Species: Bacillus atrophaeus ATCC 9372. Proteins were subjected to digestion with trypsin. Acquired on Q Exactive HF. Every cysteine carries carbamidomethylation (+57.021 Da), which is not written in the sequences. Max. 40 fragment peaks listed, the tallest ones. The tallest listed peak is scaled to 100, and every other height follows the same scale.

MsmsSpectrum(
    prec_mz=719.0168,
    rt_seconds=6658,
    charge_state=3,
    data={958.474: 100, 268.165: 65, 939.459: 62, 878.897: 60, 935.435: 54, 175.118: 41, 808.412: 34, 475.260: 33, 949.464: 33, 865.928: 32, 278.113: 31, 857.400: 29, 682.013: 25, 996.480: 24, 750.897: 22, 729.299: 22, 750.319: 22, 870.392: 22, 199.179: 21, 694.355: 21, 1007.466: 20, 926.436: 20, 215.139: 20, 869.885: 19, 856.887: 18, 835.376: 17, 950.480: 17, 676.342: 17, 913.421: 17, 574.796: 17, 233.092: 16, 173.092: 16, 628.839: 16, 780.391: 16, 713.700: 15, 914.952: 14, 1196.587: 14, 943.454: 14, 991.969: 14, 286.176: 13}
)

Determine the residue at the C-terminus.
Arginine (R)

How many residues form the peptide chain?
17 residues.

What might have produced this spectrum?
YNFDDLMVQLRENNIDR
ID confidence: 90%

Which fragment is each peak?
175.118: y1, 628.839: y10^2, 694.355: y11^2, 750.897: y12^2, 808.412: y13^2, 865.928: y14^2, 939.459: y15^2, 996.480: y16^2, 278.113: b2